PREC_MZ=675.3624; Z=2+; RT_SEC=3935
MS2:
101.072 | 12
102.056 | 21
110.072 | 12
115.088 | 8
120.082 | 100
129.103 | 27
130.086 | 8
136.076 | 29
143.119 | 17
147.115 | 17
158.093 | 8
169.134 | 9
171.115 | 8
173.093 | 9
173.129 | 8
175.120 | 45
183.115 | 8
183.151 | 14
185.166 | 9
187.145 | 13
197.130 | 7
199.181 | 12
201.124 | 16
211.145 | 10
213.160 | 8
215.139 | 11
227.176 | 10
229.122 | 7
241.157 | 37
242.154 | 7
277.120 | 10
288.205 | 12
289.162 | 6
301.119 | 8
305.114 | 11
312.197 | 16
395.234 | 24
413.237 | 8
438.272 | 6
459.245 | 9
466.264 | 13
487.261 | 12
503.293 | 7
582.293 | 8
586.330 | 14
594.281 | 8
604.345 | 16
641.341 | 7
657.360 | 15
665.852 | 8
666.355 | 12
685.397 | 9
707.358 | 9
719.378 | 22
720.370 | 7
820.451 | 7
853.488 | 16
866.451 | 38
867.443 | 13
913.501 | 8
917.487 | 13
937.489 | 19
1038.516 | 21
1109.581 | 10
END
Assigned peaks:
175.120	y1 +R
289.162	y3 +GG
503.293	y5 +TL
604.345	y6 +T
719.378	y7 +D
866.451	y8 +F
937.489	y9 +A
1038.516	y10 +T
1109.581	y11 +A
241.157	b2 +(fo)-VL
312.197	b3 +A
413.237	b4 +T
158.093	y1-NH3
586.330	y6-H2O
395.234	b4-H2O
466.264	b5-H2O
213.160	a2
666.355	parent-H2O 2+
143.119	int LG-CO
171.115	int LG
173.093	int AT
187.145	int TL-CO
197.130	int TL-H2O
215.139	int TL
120.082	Imm-F
Top candidate: (fo)-VLATAFDTTLGGR
Confidence: probable, 90%
Alternatives: none
Theoretical neutral mass: 1348.6987 Da; Precursor error: +8.6 ppm; Bonds covered: 9 of 12; Protein: Heat shock 70 kDa protein 4 (HSPA4, P34932); Location: 222-234; Species: Homo sapiens; Measured neutral mass: 1348.710 Da; Residues whose order the peaks leave open: V1-L2, T9-L10

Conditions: Sample species: Homo sapiens. The sample: material: kidney biopsy, formalin-fixed paraffin-embedded; clinical group: focal segmental glomerulosclerosis (children). For digestion, trypsin was used. The instrument in this experiment was Q Exactive HF; ions were fragmented by HCD.